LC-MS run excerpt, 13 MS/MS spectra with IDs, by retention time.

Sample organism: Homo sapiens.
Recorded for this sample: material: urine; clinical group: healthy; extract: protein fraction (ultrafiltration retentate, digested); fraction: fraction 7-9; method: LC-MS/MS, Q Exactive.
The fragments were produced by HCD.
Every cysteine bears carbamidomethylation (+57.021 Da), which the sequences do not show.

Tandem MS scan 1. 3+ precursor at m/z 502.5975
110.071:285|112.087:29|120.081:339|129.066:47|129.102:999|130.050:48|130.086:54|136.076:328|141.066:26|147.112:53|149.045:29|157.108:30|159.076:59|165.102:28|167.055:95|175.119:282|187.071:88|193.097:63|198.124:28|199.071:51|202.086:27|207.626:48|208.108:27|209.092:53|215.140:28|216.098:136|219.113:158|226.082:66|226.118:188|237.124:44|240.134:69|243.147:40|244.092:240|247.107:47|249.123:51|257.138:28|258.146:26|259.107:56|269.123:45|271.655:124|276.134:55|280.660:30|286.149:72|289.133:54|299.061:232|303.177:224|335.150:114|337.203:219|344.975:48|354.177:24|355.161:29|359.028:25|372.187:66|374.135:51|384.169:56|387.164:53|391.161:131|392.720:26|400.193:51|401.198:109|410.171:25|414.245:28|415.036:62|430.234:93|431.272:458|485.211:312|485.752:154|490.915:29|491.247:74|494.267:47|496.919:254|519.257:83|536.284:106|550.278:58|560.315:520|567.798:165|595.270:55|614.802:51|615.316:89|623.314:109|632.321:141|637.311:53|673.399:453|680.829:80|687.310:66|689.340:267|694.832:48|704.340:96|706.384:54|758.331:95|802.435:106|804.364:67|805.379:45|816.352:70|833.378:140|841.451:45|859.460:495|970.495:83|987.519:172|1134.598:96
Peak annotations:
- y1, 175.119
- y2, 303.177
- y3, 431.272
- y4, 560.315
- y4²⁺, 280.660
- y5, 673.399
- y5²⁺, 337.203
- y6, 802.435
- y7, 859.460
- y7²⁺, 430.234
- y8, 987.519
- y8²⁺, 494.267
- y9, 1134.598
- y9²⁺, 567.798
- y10²⁺, 632.321
- y11²⁺, 689.340
- b2, 243.147
- b3, 372.187
- b4, 519.257
- b6, 704.340
- b7, 833.378
- y1-H2O, 157.108
- y2-NH3, 286.149
- y3-NH3, 414.245
- y3-NH3²⁺, 207.626
- y4-H2O²⁺, 271.655
- y6-H2O²⁺, 392.720
- y7-H2O, 841.451
- y8-NH3, 970.495
- y8-NH3²⁺, 485.752
- y10-H2O²⁺, 623.314
- y11-NH3²⁺, 680.829
- b2-NH3, 226.118
- b3-H2O, 354.177
- b3-NH3, 355.161
- b6-NH3, 687.310
- b7-NH3, 816.352
- a7, 805.379
- parent-NH3³⁺, 496.919
- internal GE-CO, 159.076
- internal GE, 187.071
- internal NE-CO, 216.098
- internal NE-H2O, 226.082
- internal EK-H2O, 240.134
- internal NE, 244.092
- internal EK, 258.146
- internal FQ, 276.134
- internal NEF, 391.161
- Imm-R-NH3, 112.087
- Imm-F, 120.081
Leading candidate: KNEFQGELEKQR, 0.99
PTMs: none | Chemical formula: C64H104N20O22 | Taxon: Homo sapiens

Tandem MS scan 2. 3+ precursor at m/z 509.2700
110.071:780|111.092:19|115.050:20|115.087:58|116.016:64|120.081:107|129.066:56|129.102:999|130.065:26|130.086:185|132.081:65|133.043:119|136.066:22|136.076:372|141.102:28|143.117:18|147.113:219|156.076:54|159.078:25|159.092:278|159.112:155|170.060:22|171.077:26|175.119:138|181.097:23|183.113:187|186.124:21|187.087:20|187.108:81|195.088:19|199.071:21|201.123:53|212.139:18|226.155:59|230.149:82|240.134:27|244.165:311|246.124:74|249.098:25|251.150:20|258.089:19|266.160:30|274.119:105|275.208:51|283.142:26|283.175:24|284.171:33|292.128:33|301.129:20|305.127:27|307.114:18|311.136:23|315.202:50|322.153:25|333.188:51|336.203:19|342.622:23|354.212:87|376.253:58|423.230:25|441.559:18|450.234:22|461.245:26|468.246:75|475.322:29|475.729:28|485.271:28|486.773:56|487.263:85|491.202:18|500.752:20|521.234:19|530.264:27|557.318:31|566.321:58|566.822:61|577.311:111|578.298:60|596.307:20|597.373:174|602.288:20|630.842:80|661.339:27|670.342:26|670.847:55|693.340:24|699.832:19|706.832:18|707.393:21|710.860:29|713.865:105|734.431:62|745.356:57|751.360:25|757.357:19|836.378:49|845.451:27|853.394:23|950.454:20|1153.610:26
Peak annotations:
- y1, 147.113
- y2, 244.165
- y3, 315.202
- y6, 597.373
- y7, 734.431
- y10, 1153.610
- y10²⁺, 577.311
- y11²⁺, 670.342
- y12²⁺, 713.865
- b2, 187.108
- y1-H2O, 129.102
- y1-NH3, 130.086
- y2-H2O, 226.155
- y8-NH3²⁺, 423.230
- y9-NH3²⁺, 487.263
- a2, 159.112
- internal GK, 186.124
- internal SW-CO, 246.124
- internal SW, 274.119
- internal PGK, 283.175
- internal YQ, 292.128
- internal PGKA, 354.212
- Imm-H, 110.071
- Imm-Y, 136.076
- Imm-W, 159.092
Leading candidate: VSWYQQHPGKAPK, 0.99
PTMs: none | Chemical formula: C71H104N20O18

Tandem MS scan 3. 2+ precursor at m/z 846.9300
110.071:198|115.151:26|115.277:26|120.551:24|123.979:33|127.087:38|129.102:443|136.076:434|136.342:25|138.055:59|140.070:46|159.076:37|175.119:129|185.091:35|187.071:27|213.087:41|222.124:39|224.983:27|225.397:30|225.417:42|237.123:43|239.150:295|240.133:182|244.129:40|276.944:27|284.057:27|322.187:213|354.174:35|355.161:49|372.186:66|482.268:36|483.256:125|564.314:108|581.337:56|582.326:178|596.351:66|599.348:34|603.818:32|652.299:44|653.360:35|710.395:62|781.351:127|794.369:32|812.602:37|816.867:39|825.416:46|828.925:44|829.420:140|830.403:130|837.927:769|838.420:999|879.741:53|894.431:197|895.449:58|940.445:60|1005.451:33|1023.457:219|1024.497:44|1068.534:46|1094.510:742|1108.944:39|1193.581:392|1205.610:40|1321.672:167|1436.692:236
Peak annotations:
- y1, 175.119
- y2, 322.187
- y5, 652.299
- y6, 781.351
- y7, 894.431
- y8, 1023.457
- y9, 1094.510
- y10, 1193.581
- y11, 1321.672
- y12, 1436.692
- b3, 372.186
- b5, 599.348
- y8-H2O, 1005.451
- b2-H2O, 239.150
- b2-NH3, 240.133
- b3-H2O, 354.174
- b3-NH3, 355.161
- b4-H2O, 482.268
- b4-NH3, 483.256
- b5-H2O, 581.337
- b5-NH3, 582.326
- b6-NH3, 653.360
- parent-H2O²⁺, 837.927
- parent-NH3²⁺, 838.420
- internal KD, 244.129
Leading candidate: QKDKVAELENSEFR, 0.99
PTMs: none | Chemical formula: C72H117N21O26 | Taxon: Homo sapiens

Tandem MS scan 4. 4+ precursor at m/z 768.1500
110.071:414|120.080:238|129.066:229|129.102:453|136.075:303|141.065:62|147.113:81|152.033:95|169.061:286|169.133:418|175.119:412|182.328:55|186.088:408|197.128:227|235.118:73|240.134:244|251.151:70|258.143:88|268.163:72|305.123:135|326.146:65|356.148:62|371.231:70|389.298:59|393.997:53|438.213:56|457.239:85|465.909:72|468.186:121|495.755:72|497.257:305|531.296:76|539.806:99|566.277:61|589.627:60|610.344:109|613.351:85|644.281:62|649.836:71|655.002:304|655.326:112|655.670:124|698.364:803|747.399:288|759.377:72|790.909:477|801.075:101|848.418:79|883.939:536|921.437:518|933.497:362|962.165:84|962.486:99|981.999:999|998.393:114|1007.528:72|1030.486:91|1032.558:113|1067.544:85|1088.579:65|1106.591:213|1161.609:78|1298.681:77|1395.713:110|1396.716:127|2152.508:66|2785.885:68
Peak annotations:
- y1, 175.119
- y4, 497.257
- y5, 610.344
- y6, 747.399
- y8, 933.497
- y9, 1032.558
- y10, 1161.609
- y11, 1298.681
- y11²⁺, 649.836
- y12, 1395.713
- y12²⁺, 698.364
- y12³⁺, 465.909
- y14²⁺, 790.909
- y15²⁺, 848.418
- y16²⁺, 883.939
- y16³⁺, 589.627
- y18²⁺, 981.999
- y18³⁺, 655.002
- b2, 186.088
- b10, 1007.528
- b11, 1106.591
- b2-NH3, 169.061
- b4-H2O, 326.146
- b10-NH3²⁺, 495.755
- b11-H2O, 1088.579
- internal VP-CO, 169.133
- internal VP, 197.128
- internal PH, 235.118
- internal GTV-H2O, 240.134
- internal LH, 251.151
- internal GTV, 258.143
- internal PVA, 268.163
- internal GTVL, 371.231
- Imm-H, 110.071
- y12 iso1, 1396.716
Leading candidate: GQGTVLLHNSVPVADGQPHEVSVHINAHR picked at isotope +1, 0.90
PTMs: none | Chemical formula: C132H210N44O41 | Taxon: Homo sapiens

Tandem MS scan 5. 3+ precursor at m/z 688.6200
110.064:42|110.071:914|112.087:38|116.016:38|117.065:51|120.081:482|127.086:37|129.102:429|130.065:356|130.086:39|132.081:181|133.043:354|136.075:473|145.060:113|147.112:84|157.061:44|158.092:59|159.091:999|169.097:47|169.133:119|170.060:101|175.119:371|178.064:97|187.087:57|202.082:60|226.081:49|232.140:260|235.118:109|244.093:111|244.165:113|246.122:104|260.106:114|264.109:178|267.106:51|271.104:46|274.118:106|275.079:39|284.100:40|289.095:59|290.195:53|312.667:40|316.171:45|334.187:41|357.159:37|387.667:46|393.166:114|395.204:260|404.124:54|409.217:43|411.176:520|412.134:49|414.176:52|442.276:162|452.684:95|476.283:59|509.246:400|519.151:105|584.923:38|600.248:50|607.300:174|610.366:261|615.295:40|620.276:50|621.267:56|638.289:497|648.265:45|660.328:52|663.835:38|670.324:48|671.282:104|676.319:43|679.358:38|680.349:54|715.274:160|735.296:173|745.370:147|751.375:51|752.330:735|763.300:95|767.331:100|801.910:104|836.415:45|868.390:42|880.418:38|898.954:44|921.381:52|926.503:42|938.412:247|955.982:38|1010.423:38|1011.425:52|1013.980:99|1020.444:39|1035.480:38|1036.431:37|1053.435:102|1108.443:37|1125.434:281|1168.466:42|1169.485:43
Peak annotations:
- y1, 175.119
- y2, 232.140
- y3, 395.204
- y4, 509.246
- y5, 638.289
- y6, 752.330
- y7, 938.412
- y8, 1053.435
- y9, 1168.466
- b2, 274.118
- b3, 411.176
- b5, 607.300
- b6, 767.331
- b8, 1010.423
- b9, 1125.434
- y1-NH3, 158.092
- y5-H2O, 620.276
- y5-NH3, 621.267
- y6-NH3, 735.296
- y7-NH3, 921.381
- b3-H2O, 393.166
- a2, 246.122
- internal HP, 235.118
- internal QD, 244.093
- internal VC, 260.106
- internal CQ, 289.095
- internal HPV, 334.187
- internal PVC, 357.159
- internal CQD, 404.124
- internal CQDD, 519.151
- internal PVCQD, 600.248
- internal PVCQDD, 715.274
- Imm-H, 110.071
- Imm-R-NH3, 112.087
- Imm-C(cam), 133.043
- Imm-Y, 136.075
- Imm-W, 159.091
- b8 iso1, 1011.425
Leading candidate: SWHPVCQDDWNENYGR picked at isotope +1, 0.90
PTMs: only the fixed ones | Chemical formula: C89H119N27O29S | Taxon: Homo sapiens

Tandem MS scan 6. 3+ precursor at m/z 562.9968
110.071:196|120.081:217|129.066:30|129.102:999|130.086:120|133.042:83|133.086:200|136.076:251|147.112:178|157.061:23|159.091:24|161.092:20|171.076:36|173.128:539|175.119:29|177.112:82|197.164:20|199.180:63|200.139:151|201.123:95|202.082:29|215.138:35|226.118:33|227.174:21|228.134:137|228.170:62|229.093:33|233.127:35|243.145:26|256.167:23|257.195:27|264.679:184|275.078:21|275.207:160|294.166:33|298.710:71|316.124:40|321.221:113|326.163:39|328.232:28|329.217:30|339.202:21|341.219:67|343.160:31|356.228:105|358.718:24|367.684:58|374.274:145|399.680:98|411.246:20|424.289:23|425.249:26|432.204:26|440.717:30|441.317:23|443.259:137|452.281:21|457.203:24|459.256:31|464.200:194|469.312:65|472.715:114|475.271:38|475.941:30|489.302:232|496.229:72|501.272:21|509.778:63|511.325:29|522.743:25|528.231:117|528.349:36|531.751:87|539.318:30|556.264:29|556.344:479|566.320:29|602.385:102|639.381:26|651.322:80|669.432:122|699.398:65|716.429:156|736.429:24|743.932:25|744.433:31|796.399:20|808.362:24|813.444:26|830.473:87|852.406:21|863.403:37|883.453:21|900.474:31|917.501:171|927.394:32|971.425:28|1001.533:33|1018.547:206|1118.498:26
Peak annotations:
- y1, 147.112
- y2, 275.207
- y3, 374.274
- y4, 489.302
- y5, 602.385
- y6, 716.429
- y6²⁺, 358.718
- y7, 830.473
- y8, 917.501
- y8²⁺, 459.256
- y9, 1018.547
- y9²⁺, 509.778
- y10²⁺, 566.320
- y13²⁺, 743.932
- b2, 201.123
- b3, 329.217
- b4, 443.259
- b5, 556.344
- b6, 669.432
- y1-H2O, 129.102
- y1-NH3, 130.086
- y2-H2O, 257.195
- y6-NH3, 699.398
- y7-NH3, 813.444
- y8-NH3, 900.474
- y9-NH3, 1001.533
- b4-H2O, 425.249
- b5-NH3, 539.318
- a2, 173.128
- a5, 528.349
- internal SNN, 316.124
- internal NIL, 341.219
- internal NID, 343.160
- internal LKN, 356.228
- internal NNID, 457.203
- internal LKNI, 469.312
- y13²⁺ iso1, 744.433
Leading candidate: SLKNILTSNNIDVKK, 0.99
PTMs: none | Chemical formula: C73H131N21O24 | Taxon: Homo sapiens

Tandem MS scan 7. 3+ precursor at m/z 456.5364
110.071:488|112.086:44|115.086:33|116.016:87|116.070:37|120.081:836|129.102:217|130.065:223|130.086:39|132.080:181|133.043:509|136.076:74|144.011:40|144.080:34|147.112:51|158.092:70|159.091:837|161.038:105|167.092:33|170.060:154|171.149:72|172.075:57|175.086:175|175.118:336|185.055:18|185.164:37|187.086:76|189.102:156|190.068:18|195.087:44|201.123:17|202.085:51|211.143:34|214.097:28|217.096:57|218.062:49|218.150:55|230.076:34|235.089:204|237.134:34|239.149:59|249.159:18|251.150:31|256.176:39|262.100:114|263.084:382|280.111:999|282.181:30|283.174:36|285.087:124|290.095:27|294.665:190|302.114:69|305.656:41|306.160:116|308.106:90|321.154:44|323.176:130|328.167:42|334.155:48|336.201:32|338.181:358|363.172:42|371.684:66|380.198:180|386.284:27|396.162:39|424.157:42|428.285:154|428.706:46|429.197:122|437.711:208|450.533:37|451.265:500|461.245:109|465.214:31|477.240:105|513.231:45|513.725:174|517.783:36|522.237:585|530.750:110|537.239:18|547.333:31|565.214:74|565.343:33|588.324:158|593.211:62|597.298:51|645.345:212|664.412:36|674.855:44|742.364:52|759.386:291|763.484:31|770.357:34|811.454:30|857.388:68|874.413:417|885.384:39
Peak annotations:
- y1, 175.118
- y2, 338.181
- y3, 451.265
- y4, 588.324
- y4²⁺, 294.665
- y5, 645.345
- y5²⁺, 323.176
- y6, 759.386
- y6²⁺, 380.198
- y7, 874.413
- y7²⁺, 437.711
- y8²⁺, 530.750
- b2, 308.106
- y1-NH3, 158.092
- y2-NH3, 321.154
- y6-NH3, 742.364
- y6-NH3²⁺, 371.684
- y7-NH3, 857.388
- y7-H2O²⁺, 428.706
- y7-NH3²⁺, 429.197
- y8-NH3²⁺, 522.237
- b2-H2O, 290.095
- a1, 133.043
- a2, 280.111
- parent-H2O³⁺, 450.533
- internal GH-CO, 167.092
- internal GH, 195.087
- internal DN, 230.076
- internal HL, 251.150
- internal WD, 302.114
- internal FW-CO, 306.160
- internal FW, 334.155
- internal DNGH, 424.157
- Imm-H, 110.071
- Imm-R-NH3, 112.086
- Imm-F, 120.081
- Imm-Y, 136.076
- Imm-W, 159.091
Leading candidate: CFWDNGHLYR, 0.99
PTMs: only the fixed ones | Chemical formula: C62H82N18O16S | Taxon: Homo sapiens

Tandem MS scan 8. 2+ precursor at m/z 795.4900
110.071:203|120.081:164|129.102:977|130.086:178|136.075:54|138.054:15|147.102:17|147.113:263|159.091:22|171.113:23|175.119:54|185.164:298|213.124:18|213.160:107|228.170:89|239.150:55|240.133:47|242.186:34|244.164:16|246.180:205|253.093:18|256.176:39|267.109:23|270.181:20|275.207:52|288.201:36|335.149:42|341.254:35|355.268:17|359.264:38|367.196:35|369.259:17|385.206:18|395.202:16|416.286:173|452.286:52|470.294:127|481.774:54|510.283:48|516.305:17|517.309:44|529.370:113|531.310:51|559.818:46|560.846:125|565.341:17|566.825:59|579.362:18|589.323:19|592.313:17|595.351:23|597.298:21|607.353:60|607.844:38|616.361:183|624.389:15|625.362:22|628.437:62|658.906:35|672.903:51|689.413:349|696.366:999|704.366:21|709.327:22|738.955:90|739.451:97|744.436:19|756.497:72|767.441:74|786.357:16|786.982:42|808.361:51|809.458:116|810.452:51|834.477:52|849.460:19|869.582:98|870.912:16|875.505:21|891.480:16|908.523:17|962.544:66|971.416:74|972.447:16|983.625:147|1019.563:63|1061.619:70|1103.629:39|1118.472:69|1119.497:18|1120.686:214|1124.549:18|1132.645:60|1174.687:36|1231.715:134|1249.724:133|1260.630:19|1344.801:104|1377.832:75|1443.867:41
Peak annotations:
- y1, 147.113
- y2, 246.180
- y3, 359.264
- y4, 416.286
- y5, 529.370
- y6, 628.437
- y7, 756.497
- y8, 869.582
- y9, 983.625
- y10, 1120.686
- y10²⁺, 560.846
- y11, 1249.724
- y11²⁺, 625.362
- y12, 1377.832
- y12²⁺, 689.413
- y13²⁺, 738.955
- b2, 213.160
- b3, 341.254
- b4, 470.294
- b5, 607.353
- b7, 834.477
- b8, 962.544
- b8²⁺, 481.774
- b9, 1061.619
- b9²⁺, 531.310
- b10, 1174.687
- b11, 1231.715
- b11²⁺, 616.361
- b12, 1344.801
- b12²⁺, 672.903
- b13, 1443.867
- y1-H2O, 129.102
- y1-NH3, 130.086
- y2-H2O, 228.170
- b4-H2O, 452.286
- b6-NH3, 704.366
- b11-NH3²⁺, 607.844
- a2, 185.164
- a5, 579.362
- parent-NH3²⁺, 786.982
- internal LG, 171.113
- internal EH, 267.109
- internal VLG, 270.181
- internal KEH, 395.202
- Imm-H, 110.071
- y13²⁺ iso1, 739.451
Leading candidate: IVKEHNLQVLGLVK, 0.99
PTMs: none | Chemical formula: C73H128N20O19 | Taxon: Homo sapiens

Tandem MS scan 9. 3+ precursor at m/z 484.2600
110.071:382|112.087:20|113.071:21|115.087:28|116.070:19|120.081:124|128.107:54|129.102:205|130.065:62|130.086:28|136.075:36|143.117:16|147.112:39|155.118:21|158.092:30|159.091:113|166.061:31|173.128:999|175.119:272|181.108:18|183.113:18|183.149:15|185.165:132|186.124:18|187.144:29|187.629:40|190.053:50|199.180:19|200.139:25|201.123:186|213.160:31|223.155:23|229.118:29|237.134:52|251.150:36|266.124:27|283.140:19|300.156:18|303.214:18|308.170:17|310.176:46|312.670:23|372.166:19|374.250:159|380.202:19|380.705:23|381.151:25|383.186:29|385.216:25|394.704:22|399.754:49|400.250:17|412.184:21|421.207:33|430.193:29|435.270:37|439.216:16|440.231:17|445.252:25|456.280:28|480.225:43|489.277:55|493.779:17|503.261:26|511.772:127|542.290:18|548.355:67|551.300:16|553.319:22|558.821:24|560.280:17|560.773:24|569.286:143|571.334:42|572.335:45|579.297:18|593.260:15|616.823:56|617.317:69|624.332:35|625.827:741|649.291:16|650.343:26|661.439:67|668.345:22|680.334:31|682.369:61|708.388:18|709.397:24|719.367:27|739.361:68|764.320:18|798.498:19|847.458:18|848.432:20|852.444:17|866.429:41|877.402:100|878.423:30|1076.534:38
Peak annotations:
- y1, 175.119
- y2, 303.214
- y3, 374.250
- y3²⁺, 187.629
- y4, 489.277
- y6, 719.367
- y7, 866.429
- y8²⁺, 511.772
- y9²⁺, 569.286
- y10²⁺, 625.827
- y11²⁺, 682.369
- b2, 201.123
- y1-NH3, 158.092
- y7-H2O, 848.432
- y8-NH3²⁺, 503.261
- y9-H2O²⁺, 560.280
- y9-NH3²⁺, 560.773
- y10-H2O²⁺, 616.823
- y10-NH3²⁺, 617.317
- b2-H2O, 183.113
- a2, 173.128
- internal AK, 200.139
- internal LD, 229.118
- internal LDR, 385.216
- Imm-R-NH3, 112.087
- Imm-F, 120.081
Leading candidate: SLLDRFTEDAKR, 0.99
PTMs: none | Chemical formula: C62H103N19O21 | Taxon: Homo sapiens

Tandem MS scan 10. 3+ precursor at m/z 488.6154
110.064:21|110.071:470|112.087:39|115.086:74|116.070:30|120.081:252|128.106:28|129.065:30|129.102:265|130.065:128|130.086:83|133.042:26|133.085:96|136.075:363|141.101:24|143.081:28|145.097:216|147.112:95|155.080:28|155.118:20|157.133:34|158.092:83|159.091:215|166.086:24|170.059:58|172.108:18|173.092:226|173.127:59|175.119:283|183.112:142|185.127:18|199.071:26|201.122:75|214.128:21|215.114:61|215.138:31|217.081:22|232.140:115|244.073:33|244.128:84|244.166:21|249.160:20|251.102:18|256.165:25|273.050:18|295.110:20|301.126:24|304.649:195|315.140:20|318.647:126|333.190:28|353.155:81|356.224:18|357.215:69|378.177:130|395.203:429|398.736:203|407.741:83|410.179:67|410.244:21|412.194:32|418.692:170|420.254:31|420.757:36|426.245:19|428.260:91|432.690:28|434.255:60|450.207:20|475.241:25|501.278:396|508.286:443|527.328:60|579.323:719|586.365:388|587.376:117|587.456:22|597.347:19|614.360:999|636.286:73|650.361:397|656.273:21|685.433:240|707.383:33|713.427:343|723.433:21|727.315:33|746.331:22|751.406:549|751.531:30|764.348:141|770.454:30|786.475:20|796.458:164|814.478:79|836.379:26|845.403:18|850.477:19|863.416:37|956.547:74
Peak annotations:
- y1, 175.119
- y2, 232.140
- y3, 395.203
- y4, 508.286
- y5, 579.323
- y6, 650.361
- y7, 751.406
- y8, 850.477
- b5, 501.278
- b6, 614.360
- b7, 713.427
- b7²⁺, 357.215
- b8, 814.478
- b8²⁺, 407.741
- b10, 956.547
- y1-NH3, 158.092
- y2-H2O, 214.128
- y2-NH3, 215.114
- y3-NH3, 378.177
- b4-H2O, 426.245
- b8-H2O, 796.458
- b8-H2O²⁺, 398.736
- b9-H2O²⁺, 434.255
- a6, 586.365
- a7, 685.433
- internal AA-CO, 115.086
- internal AA, 143.081
- internal TA-CO, 145.097
- internal TA-H2O, 155.080
- internal AL-CO, 157.133
- internal TA, 173.092
- internal LS-CO, 173.127
- internal LS-H2O, 183.112
- internal AL, 185.127
- internal LS, 201.122
- internal TAA, 244.128
- internal AAL, 256.165
- Imm-R-NH3, 112.087
- Imm-Y, 136.075
Leading candidate: RLSSGLVTAALYGR, 0.99
PTMs: none | Chemical formula: C64H110N20O19 | Taxon: Homo sapiens

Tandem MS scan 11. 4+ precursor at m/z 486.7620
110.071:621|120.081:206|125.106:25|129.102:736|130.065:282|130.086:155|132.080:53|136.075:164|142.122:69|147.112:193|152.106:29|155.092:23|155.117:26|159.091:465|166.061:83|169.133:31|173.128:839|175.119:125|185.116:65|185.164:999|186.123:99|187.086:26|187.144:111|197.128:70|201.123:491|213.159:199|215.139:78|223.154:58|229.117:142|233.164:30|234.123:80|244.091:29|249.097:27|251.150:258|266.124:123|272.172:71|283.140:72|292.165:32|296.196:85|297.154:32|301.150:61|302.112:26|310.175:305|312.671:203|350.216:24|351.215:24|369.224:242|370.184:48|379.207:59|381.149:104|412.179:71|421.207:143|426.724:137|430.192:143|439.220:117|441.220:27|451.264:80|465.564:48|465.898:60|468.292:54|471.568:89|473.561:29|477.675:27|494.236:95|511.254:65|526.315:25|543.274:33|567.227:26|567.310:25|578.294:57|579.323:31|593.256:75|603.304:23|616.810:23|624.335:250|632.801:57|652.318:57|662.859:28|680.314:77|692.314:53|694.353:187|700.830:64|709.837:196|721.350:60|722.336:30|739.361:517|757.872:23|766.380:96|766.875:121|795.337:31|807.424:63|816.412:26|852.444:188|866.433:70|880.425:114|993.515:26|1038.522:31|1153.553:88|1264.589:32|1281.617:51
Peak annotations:
- y1, 147.112
- y2, 310.175
- y3, 439.220
- y4, 567.310
- y5, 624.335
- y5²⁺, 312.671
- y6, 739.361
- y6²⁺, 370.184
- y7, 852.444
- y7²⁺, 426.724
- y8, 1038.522
- y9, 1153.553
- y10, 1281.617
- y11²⁺, 709.837
- y11³⁺, 473.561
- y12²⁺, 766.380
- y12³⁺, 511.254
- y14²⁺, 866.433
- b2, 213.159
- y1-H2O, 129.102
- y1-NH3, 130.086
- y2-H2O, 292.165
- y3-H2O, 421.207
- y6-H2O, 721.350
- y6-NH3, 722.336
- y10-NH3, 1264.589
- y10-NH3²⁺, 632.801
- y11-H2O²⁺, 700.830
- y12-NH3²⁺, 757.872
- b3-H2O, 296.196
- a2, 185.164
- internal TV-CO, 173.128
- internal GK, 186.123
- internal LT-CO, 187.144
- internal LT-H2O, 197.128
- internal TV, 201.123
- internal LT, 215.139
- internal LH-CO, 223.154
- internal LN[Deamidated], 229.117
- internal QD, 244.091
- internal LH, 251.150
- internal HQ, 266.124
- internal N[Deamidated]GK, 301.150
- internal DW, 302.112
- internal VLH, 350.216
- internal LHQ, 379.207
- internal HQD, 381.149
- internal N[Deamidated]GKE, 430.192
- internal TVLH, 451.264
- internal LHQD, 494.236
- internal HQDW, 567.227
- Imm-H, 110.071
- Imm-Y, 136.075
- Imm-W, 159.091
- y12²⁺ iso1, 766.875
Leading candidate: VLTVLHQDWLN[Deamidated]GKEYK, 0.99
PTMs: deamidation on N11 | Chemical formula: C90H138N22O26

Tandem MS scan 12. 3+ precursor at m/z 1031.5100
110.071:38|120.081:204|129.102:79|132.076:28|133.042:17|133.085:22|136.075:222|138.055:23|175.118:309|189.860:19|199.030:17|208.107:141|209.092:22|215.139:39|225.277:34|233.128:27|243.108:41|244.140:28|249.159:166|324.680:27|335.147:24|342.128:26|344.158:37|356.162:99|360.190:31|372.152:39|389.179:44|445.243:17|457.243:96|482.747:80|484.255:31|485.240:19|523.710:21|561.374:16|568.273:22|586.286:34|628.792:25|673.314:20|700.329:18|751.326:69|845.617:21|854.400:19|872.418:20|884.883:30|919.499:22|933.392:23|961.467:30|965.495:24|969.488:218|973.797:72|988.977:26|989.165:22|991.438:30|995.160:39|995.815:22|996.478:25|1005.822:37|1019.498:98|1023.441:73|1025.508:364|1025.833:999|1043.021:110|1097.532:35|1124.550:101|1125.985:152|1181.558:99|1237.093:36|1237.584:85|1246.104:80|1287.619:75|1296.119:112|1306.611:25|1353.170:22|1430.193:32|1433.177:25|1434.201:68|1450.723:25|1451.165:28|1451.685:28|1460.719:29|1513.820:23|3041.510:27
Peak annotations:
- y1, 175.118
- y5²⁺, 324.680
- y7²⁺, 482.747
- y9²⁺, 628.792
- y16²⁺, 969.488
- y17²⁺, 1043.021
- y18²⁺, 1124.550
- y19²⁺, 1181.558
- y21²⁺, 1296.119
- y23²⁺, 1434.201
- b3, 389.179
- y20-NH3²⁺, 1237.093
- y21-NH3²⁺, 1287.619
- b2-H2O, 208.107
- b2-NH3, 209.092
- b3-NH3, 372.152
- b4-H2O, 484.255
- b4-NH3, 485.240
- b5-NH3, 586.286
- b8-NH3, 991.438
- b24-NH3²⁺, 1451.165
- parent-H2O³⁺, 1025.508
- parent-NH3³⁺, 1025.833
- internal IT, 215.139
- internal QN, 243.108
- internal TQN, 344.158
- Imm-F, 120.081
- Imm-C(cam), 133.042
- Imm-Y, 136.075
- y20-NH3²⁺ iso1, 1237.584
Leading candidate: QPYITQNYFPVGTVVEYECRPGYRR, 0.90
PTMs: only the fixed ones | Chemical formula: C140H206N38O40S | Taxon: Homo sapiens

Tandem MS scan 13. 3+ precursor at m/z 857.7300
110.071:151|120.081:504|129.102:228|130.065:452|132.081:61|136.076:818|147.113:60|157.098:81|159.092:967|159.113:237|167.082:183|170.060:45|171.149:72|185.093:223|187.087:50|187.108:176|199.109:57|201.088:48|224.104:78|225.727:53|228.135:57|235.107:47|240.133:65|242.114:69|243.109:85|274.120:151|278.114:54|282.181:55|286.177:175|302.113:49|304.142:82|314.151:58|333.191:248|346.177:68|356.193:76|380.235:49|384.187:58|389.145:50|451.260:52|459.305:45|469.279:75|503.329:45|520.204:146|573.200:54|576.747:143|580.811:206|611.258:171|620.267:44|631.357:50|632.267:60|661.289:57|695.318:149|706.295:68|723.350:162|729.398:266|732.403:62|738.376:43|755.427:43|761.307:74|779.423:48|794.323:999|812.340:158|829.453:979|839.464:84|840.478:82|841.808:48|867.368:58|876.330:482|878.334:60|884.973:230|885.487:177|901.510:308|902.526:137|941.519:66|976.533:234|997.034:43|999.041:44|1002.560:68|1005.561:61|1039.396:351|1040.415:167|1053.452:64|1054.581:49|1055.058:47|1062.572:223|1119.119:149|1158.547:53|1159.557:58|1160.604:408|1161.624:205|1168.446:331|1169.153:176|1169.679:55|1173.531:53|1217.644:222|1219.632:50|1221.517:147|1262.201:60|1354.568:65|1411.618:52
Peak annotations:
- y1, 147.113
- y2, 333.191
- y5, 631.357
- y6, 732.403
- y7, 829.453
- y8, 976.533
- y10, 1160.604
- y10²⁺, 580.811
- y11, 1217.644
- b7, 867.368
- b8, 1053.452
- b10, 1354.568
- b11²⁺, 706.295
- y1-H2O, 129.102
- b2-H2O, 240.133
- b3-NH3²⁺, 185.093
- internal GPS-H2O, 224.104
- internal GPS, 242.114
- internal FPT, 346.177
- internal PTQG, 384.187
- internal SWD, 389.145
- Imm-F, 120.081
- Imm-W, 159.092
Leading candidate: KEQCSFSWDWGPSFPTQGIWK, 0.99
PTMs: only the fixed ones | Chemical formula: C120H163N29O33S | Taxon: Homo sapiens